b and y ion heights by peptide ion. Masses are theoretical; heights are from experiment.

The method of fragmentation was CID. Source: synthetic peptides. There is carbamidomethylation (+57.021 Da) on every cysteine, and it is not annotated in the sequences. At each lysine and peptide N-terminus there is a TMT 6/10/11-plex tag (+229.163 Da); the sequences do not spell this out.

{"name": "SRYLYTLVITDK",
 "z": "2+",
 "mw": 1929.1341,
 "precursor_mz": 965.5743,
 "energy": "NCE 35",
 "mz": [376.276,459.297,473.303,491.303,507.285,563.827,591.353,592.350,613.361,636.367,669.903,705.434,720.427,729.426,749.451,777.940,804.503,807.477,912.514,917.587,1013.562,1018.635,1126.646,1181.698,1225.714,1294.782,1338.798,1439.846,1457.845,1554.873],
 "intensity": [72,1,12,7,1,5,3,20,7,2,6,24,2,3,4,33,15,8,13,24,2,8,9,6,18,3,16,5,11,100],
 "ann": ["y1","y6++","b2","y2","b6++","b7++","y8++","y3","b8++","b3","b9++","y4","b10++","y10++","b4","b11++","y5","y11++","b5","y6","b6","y7","b7","y8","b8","y9","b9","b10","y10","b11"]}

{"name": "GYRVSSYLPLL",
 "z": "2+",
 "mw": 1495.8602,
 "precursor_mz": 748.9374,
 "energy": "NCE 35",
 "mz": [245.186,342.239,440.248,455.323,521.780,578.322,606.356,618.386,626.848,683.390,705.424,792.457,879.489,1042.552,1047.620,1155.636],
 "intensity": [2,17,2,2,13,29,3,7,35,100,3,1,1,10,1,67],
 "ann": ["y2","y3","b6++","y4","b7++","b8++","b3","y5","b9++","b10++","b4","b5","b6","b7","y9","b8"]}

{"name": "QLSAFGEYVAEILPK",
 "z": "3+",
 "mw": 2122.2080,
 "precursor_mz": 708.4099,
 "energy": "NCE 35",
 "mz": [376.276,471.313,473.328,558.345,581.358,586.413,629.382,674.390,776.450,826.958,828.539,899.576,962.514,1125.578,1224.646],
 "intensity": [9,1,100,1,1,26,1,3,1,18,3,3,3,1,3],
 "ann": ["y1","b2","y2","b3","y8++","y3","b4","y10++","b5","y13++","y5","y6","b7","b8","b9"]}

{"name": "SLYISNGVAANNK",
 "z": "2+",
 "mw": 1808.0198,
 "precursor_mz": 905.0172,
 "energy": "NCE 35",
 "mz": [317.202,376.276,430.286,490.319,593.350,604.362,675.399,706.434,746.436,793.466,845.504,907.509,964.530,1016.569,1063.599,1103.601,1134.636,1205.673,1216.685,1319.716,1379.748,1433.759,1492.832],
 "intensity": [13,13,31,15,86,29,41,62,66,25,13,3,26,29,46,100,26,16,41,8,28,8,10],
 "ann": ["b1","y1","b2","y2","b3","y3","y4","b4","y5","b5","y6","b6","b7","y8","b8","y9","b9","b10","y10","b11","y11","b12","y12"]}

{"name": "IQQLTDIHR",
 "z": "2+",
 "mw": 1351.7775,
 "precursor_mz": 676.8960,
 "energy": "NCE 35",
 "mz": [312.178,343.254,377.714,425.262,471.313,505.773,540.289,589.840,599.371,641.337,712.456,754.421,813.503,882.479,928.530,1010.538,1041.614,1178.673],
 "intensity": [1,13,3,77,11,3,3,9,11,16,8,6,3,7,100,20,9,22],
 "ann": ["y2","b1","y6++","y3","b2","y8++","y4","b8++","b3","y5","b4","y6","b5","y7","b6","y8","b7","b8"]}

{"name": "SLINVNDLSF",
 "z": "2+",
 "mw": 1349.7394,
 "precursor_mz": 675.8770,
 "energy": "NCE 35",
 "mz": [253.118,430.286,481.229,543.370,595.272,657.413,756.482,808.384,870.525,985.552,1098.636],
 "intensity": [47,13,7,47,40,60,60,27,20,53,100],
 "ann": ["y2","b2","y4","b3","y5","b4","b5","y7","b6","b7","b8"]}

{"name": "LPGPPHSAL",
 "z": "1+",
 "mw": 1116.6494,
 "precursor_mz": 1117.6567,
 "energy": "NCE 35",
 "mz": [427.230,497.328,524.283,594.381,621.336,678.357,775.410,828.493,915.525,986.562],
 "intensity": [2,2,2,1,33,2,100,6,9,11],
 "ann": ["y4","b3","y5","b4","y6","y7","y8","b6","b7","b8"]}

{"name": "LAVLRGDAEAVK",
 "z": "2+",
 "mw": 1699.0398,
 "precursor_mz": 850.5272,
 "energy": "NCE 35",
 "mz": [343.254,376.276,414.291,475.344,477.800,513.360,546.381,577.840,594.351,613.359,626.444,643.885,662.893,675.424,679.404,746.461,782.545,839.566,861.488,918.509,954.593,1025.630,1074.610,1154.673,1187.695,1225.710,1286.763,1324.779,1357.800],
 "intensity": [7,34,13,12,3,15,35,5,1,7,10,3,7,6,4,91,17,3,3,22,100,5,5,33,5,11,3,26,7],
 "ann": ["b1","y1","b2","y2","b7++","b3","y3","b9++","y9++","b10++","b4","y10++","b11++","y4","y11++","y5","b5","b6","y6","y7","b7","b8","y8","b9","y9","b10","y10","b11","y11"]}

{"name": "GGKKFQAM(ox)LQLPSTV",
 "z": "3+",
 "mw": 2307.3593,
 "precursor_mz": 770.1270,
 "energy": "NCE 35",
 "mz": [403.219,516.303,667.432,702.950,776.468,833.010,897.039,953.581,1045.624],
 "intensity": [10,3,2,2,2,5,31,100,5],
 "ann": ["y4","y5","b6++","b7++","b8++","b9++","b10++","b11++","b13++"]}